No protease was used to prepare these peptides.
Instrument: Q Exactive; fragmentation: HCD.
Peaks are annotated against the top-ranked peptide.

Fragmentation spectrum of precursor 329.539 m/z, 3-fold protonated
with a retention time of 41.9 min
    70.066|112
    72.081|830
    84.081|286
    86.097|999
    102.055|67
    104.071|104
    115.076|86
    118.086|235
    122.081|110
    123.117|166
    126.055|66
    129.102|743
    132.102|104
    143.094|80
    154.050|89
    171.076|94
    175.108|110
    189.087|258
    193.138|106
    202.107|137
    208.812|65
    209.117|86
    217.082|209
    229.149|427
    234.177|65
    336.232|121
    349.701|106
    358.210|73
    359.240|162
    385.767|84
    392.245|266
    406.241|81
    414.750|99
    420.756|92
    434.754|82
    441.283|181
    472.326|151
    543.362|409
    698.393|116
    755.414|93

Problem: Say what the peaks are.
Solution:
359.240	y3
472.326	y4
543.362	y5
336.232	y6^2+
385.767	y7^2+
217.082	b2
441.283	y8-18^2+
189.087	a2
72.081	imm V
84.081	imm K-17
86.097	imm L/I
102.055	imm E

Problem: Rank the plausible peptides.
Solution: SEVKALIRA - 99%

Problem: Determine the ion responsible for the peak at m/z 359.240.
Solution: What appears at m/z 359.240 is y3, namely the last 3 residues (IRA), charge 1+.

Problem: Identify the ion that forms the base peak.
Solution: The signal at m/z 86.097 corresponds to imm L/I, namely the immonium ion of leucine or isoleucine.

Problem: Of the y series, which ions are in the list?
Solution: y3, y4, y5, y6 and y7.

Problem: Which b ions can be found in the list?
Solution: b2.